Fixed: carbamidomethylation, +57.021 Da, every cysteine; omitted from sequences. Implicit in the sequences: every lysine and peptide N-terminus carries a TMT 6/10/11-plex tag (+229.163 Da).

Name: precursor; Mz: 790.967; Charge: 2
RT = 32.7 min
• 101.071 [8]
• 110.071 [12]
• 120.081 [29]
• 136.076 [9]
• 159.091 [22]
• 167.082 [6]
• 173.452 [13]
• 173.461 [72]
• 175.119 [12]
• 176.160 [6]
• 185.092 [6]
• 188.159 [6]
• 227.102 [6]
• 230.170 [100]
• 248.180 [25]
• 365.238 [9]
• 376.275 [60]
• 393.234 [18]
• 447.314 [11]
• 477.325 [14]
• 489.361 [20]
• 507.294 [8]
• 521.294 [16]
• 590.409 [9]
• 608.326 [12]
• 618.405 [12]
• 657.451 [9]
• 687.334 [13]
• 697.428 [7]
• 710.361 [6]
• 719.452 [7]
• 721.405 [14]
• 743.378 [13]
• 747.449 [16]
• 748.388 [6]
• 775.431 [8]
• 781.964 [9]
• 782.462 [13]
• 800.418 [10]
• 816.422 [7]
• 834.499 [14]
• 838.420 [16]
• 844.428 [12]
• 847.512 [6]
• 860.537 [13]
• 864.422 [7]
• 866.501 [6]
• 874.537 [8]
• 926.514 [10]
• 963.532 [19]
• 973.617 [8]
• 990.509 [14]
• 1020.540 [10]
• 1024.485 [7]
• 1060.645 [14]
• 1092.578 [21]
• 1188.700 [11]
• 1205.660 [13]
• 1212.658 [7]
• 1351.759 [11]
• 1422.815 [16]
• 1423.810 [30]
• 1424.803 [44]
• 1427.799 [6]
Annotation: imm Q (101.071), imm Y (136.076), intact tag (230.170), a1 (365.238), y1 (376.275), b1 (393.234), y2 (489.361), b2 (521.294), b3 (608.326), y3 (618.405), b4 (721.405), y4 (747.449), precursor-H2O++ (781.964), precursor-NH3++ (782.462), b5 (834.499), y5 (860.537), b6 (963.532), y6 (973.617), y7 (1060.645), b7 (1092.578), y8 (1188.700), b8 (1205.660)
Assignment: YQSLLEELK
Estimated probability: 99%
Modified residues: only the fixed ones
Chemical formula: C67[13C]8H123N13[15N]2O21
Calculated monoisotopic mass: 1579.9227 Da
Share of listed intensity explained: 44%
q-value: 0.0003
Protein match: Structural maintenance of chromosomes protein 1B (SMC1B, Q8NDV3)
Species: Homo sapiens
Residues the ladder does not order: none

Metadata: The sample was sourced from Homo sapiens. Sample details: material: sperm from semen; clinical group: normal. The digestion used trypsin. Acquisition: HCD on Orbitrap Fusion.